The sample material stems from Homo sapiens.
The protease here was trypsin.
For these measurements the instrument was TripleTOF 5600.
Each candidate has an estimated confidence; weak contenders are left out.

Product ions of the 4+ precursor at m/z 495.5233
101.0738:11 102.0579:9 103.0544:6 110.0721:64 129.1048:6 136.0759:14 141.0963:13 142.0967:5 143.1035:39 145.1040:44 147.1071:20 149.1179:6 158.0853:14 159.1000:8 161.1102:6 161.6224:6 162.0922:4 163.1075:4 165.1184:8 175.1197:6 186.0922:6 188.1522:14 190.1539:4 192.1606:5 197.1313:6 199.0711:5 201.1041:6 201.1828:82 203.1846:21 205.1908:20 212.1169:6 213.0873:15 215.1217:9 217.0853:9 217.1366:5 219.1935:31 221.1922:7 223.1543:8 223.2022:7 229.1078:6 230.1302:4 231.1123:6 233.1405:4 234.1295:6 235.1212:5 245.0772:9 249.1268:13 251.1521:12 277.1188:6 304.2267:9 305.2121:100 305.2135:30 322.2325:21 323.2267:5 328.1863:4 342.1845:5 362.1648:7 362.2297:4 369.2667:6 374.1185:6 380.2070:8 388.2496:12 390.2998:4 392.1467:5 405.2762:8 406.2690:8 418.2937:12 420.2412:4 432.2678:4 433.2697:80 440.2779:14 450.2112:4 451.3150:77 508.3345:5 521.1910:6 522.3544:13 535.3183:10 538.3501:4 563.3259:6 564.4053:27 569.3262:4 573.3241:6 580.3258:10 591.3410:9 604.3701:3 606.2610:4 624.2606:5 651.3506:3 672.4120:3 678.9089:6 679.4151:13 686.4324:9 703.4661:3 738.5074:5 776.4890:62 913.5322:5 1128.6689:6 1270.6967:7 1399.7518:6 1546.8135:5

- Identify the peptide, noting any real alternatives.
  (itraq8)-QFEDELHPDLK(itraq8)
Estimated confidence: 99%

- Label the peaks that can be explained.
  451.3150	y1
564.4053	y2
776.4890	y4
913.5322	y5
1270.6967	y8
1399.7518	y9
1546.8135	y10
433.2697	b1
569.3262	y7-18^2+
405.2762	a1
374.1185	int EDE
392.1467	int FED
521.1910	int FEDE
110.0721	immonium H
305.2135	whole tag

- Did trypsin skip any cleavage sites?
  Missed sites: 0.

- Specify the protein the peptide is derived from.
  Peptidyl-prolyl cis-trans isomerase-like 1 (PPIL1, Q9Y3C6), residues 81 to 91.